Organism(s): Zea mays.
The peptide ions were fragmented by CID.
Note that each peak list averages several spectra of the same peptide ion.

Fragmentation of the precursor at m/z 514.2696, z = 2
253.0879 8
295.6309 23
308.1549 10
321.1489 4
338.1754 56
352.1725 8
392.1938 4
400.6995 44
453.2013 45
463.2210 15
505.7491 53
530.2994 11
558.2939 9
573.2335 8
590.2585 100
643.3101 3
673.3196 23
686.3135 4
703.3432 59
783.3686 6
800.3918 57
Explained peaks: y2 +YR (338.1754); y3 +D (453.2013); y4 +H (590.2585); y4²⁺ (295.6309); y5 +L (703.3432); y5²⁺ (352.1725); y6 +P (800.3918); y6²⁺ (400.6995); y2-NH3 (321.1489); y4-NH3 (573.2335); y5-NH3 (686.3135); y6-NH3 (783.3686); b3-NH3 (308.1549); b5-NH3 (558.2939); b6-NH3 (673.3196); prec-NH3²⁺ (505.7491); int(HD) (253.0879); int(PLHD) (463.2210)
Likeliest peptide: QVPLHDYR - very high
Mods: none
Stretches of unproven order: Q1-V2, Y7-R8